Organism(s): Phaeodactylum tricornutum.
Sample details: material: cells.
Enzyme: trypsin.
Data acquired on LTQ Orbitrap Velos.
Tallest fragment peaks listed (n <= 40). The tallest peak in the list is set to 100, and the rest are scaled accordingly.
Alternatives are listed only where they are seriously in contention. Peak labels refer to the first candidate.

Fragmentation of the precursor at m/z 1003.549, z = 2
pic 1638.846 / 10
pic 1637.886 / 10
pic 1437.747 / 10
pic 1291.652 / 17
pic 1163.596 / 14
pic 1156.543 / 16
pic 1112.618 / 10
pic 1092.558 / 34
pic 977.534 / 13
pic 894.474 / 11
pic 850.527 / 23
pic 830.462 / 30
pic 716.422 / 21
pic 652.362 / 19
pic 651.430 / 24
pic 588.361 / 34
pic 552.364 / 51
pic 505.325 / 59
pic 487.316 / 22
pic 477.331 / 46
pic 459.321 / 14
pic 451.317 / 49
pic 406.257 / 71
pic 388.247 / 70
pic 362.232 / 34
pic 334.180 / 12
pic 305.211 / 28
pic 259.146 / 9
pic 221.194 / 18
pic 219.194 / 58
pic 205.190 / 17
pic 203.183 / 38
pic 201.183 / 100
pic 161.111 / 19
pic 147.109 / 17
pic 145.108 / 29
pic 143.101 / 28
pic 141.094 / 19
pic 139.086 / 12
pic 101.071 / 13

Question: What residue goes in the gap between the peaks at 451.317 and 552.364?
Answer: Subtraction gives 101.047, which matches the residue mass of threonine (T) (101.048).

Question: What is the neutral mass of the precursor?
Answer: Using (m/z − 1.00728) × 2, the mass is 2005.083 Da.

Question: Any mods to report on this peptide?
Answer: Yes, it carries an iTRAQ 8-plex tag on the N-terminus, oxidation on M3 and an iTRAQ 8-plex tag on K12.

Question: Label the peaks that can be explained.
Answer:
m/z 451.32: y1+ +K[iTRAQ8plex]
m/z 552.36: y2+ +T
m/z 651.43: y3+ +V
m/z 850.53: y5+ +AQ
m/z 1112.62: y7+ +FD
m/z 406.26: b1+ +[iTRAQ8plex]-T
m/z 505.33: b2+ +V
m/z 652.36: b3+ +M[Oxidation]
m/z 1156.54: b7+
m/z 487.32: b2-H2O+
m/z 588.36: b3-CH4SO+
m/z 716.42: b4-CH4SO+
m/z 830.46: b5-CH4SO+
m/z 977.53: b6-CH4SO+
m/z 1092.56: b7-CH4SO+
m/z 1163.60: b8-CH4SO+
m/z 1291.65: b9-CH4SO+
m/z 477.33: a2+
m/z 101.07: imm Q
m/z 305.21: whole tag

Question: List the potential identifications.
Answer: [iTRAQ8plex]-TVM[Oxidation]QNFDAQVTK[iTRAQ8plex] (firm)

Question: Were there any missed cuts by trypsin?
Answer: No missed sites.

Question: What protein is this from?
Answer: Long-chain acyl-CoA synthetase 4 (U5TS58), residues 31 to 42 (not unique: other genes encoding it, 1).

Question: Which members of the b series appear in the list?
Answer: b1, b2, b3 and b7.

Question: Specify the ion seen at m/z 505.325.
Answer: The annotation at m/z 505.325 is b2+, which stands for the first 2 residues (TV), charge 1+.